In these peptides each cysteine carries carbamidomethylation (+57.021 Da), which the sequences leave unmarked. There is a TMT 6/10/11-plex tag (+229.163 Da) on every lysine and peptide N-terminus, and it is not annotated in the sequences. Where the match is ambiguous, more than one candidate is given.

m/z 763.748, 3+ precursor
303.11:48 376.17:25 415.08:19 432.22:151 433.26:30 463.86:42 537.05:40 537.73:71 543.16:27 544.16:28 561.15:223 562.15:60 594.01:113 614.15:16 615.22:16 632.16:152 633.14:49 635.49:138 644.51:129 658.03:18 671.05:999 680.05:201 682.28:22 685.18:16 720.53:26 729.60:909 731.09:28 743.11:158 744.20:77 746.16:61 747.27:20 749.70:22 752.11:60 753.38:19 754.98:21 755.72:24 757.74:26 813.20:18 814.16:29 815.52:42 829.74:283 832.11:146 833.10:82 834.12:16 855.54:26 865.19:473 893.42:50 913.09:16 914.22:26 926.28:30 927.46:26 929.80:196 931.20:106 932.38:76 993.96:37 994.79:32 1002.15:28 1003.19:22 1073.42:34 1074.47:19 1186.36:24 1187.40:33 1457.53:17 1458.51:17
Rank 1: DVLQQLFLTAVAEAEEQR [99%]
Theoretical neutral mass: 2288.2215 Da
Matched intensity: 83%
Backbone bonds with an ion: 10 of 17
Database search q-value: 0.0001
Source protein: Zinc-regulated GTPase metalloprotein activator 1 (Zng1, Q8VEH6)
Species: Mus musculus
Observed mass: 2288.222 Da
Labelled peaks:
303.11 48 y2
376.17 25 ?
415.08 19 ?
432.22 151 y3
433.26 30 y3 iso1
463.86 42 ?
537.05 40 ?
537.73 71 ?
543.16 27 ?
544.16 28 y4-NH3
561.15 223 y4
562.15 60 y4 iso1
594.01 113 b8 2+
614.15 16 ?
615.22 16 ?
632.16 152 y5
633.14 49 y5 iso1
635.49 138 b9-H2O 2+
644.51 129 b9 2+
658.03 18 ?
671.05 999 b10-H2O 2+
680.05 201 b10 2+
682.28 22 y12 2+
685.18 16 ?
720.53 26 b11-H2O 2+
729.60 909 b11 2+
731.09 28 ?
743.11 158 y6-H2O
744.20 77 ?
746.16 61 ?
747.27 20 ?
749.70 22 ?
752.11 60 ?
753.38 19 ?
754.98 21 ?
755.72 24 ?
757.74 26 parent-H2O 3+
813.20 18 ?
814.16 29 y7-H2O
815.52 42 ?
829.74 283 b13 2+
832.11 146 y7
833.10 82 y7 iso1
834.12 16 ?
855.54 26 ?
865.19 473 b14 2+
893.42 50 ?
913.09 16 ?
914.22 26 ?
926.28 30 b6
927.46 26 ?
929.80 196 b15 2+
931.20 106 y8
932.38 76 y8 iso1
993.96 37 b16 2+
994.79 32 ?
1002.15 28 ?
1003.19 22 ?
1073.42 34 b7
1074.47 19 b7 iso1
1186.36 24 ?
1187.40 33 ?
1457.53 17 ?
1458.51 17 ?

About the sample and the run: The sample was obtained from Mus musculus. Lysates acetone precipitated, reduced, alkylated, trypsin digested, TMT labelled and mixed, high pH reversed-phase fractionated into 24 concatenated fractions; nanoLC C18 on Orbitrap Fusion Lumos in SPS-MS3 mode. The protease used was trypsin. Peptides were fragmented with CID. Fragment masses are of low resolution, good to about 0.5 m/z.